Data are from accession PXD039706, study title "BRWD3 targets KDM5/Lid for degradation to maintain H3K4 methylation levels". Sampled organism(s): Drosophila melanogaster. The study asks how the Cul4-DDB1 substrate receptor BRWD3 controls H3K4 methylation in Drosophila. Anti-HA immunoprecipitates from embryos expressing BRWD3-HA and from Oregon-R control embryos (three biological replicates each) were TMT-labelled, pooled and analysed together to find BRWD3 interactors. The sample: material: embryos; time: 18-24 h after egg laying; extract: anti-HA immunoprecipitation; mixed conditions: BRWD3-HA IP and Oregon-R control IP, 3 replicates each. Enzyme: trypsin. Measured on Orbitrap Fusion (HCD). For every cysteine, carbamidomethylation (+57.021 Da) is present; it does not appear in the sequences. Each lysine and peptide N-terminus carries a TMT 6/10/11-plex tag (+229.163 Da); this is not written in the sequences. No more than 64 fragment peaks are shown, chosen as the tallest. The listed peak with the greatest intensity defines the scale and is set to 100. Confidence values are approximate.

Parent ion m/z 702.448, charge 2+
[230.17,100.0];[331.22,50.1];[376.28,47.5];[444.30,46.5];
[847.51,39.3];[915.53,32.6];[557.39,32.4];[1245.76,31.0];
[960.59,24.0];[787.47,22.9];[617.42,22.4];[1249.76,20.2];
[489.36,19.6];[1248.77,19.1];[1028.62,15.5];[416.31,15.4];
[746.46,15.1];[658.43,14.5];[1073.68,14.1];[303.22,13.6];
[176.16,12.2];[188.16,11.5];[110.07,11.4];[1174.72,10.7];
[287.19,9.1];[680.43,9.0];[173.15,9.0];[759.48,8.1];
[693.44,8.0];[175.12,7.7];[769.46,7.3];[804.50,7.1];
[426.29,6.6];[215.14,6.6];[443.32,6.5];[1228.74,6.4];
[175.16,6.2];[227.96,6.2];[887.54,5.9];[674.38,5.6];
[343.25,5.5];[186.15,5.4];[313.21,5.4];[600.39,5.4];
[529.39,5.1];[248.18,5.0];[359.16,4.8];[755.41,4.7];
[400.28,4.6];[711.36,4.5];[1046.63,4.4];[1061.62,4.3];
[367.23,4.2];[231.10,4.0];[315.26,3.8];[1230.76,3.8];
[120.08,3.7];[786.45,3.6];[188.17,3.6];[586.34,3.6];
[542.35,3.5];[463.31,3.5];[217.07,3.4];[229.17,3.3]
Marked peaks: 376.28 y1 +K; 489.36 y2 +L; 617.42 y3 +Q; 746.46 y4 +E; 847.51 y5 +T; 960.59 y6 +I; 1073.68 y7 +I; 331.22 b1 +T; 444.30 b2 +I; 557.39 b3 +I; 658.43 b4 +T; 787.47 b5 +E; 915.53 b6 +Q; 1028.62 b7 +L; 600.39 y3-17; 426.29 b2-18; 769.46 b5-18; 303.22 a1; 416.31 a2; 529.39 a3; 759.48 a5; 887.54 a6; 693.44 p-18^2; 215.14 IT internal; 231.10 TE internal; 359.16 TEQ internal; 230.17 whole tag
Shortlist:
- TIITEQLK (prob. 99%)
Modified residues: only the fixed ones | Chemical formula: C58[13C]8H116N12[15N]2O18 | Calculated monoisotopic mass: 1402.8801 Da | Backbone bonds with an ion: 7 of 7 | Protein match: 1-Acylglycerol-3-phosphate O-acyltransferase 3, isoform E (Agpat3, D5AEK7) | Residues: 166-173 | Taxon: Drosophila melanogaster | Precursor neutral mass: 1402.881 Da | Order not shown by the fragments: none